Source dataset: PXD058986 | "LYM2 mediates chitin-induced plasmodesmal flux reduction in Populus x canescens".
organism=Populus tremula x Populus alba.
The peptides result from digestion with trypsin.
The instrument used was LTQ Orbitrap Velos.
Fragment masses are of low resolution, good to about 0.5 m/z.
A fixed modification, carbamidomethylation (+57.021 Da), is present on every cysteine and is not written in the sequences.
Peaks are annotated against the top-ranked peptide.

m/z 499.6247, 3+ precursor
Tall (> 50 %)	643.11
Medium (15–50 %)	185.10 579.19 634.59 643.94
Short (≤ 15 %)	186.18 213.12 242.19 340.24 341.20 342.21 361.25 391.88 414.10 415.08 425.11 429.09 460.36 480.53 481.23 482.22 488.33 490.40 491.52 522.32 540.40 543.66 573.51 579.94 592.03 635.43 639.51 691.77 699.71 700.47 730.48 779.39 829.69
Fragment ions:
y4	488.33
y11 2+	579.19
y12 2+	643.11
y12 3+	429.09
y13 2+	699.71
b2	213.12
b3	341.20
b5-H2O	481.23
a2	185.10
Leading candidate: VIQASVANLLHGFK [secure, 99%]
Mods: none | Molecular formula: C69H113N19O18 | Precursor error: +0.8 ppm | Backbone bonds with an ion: 4 of 13 | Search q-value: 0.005 | Observed mass: 1495.852 Da | Stretches of unproven order: A4-L10, H11-K14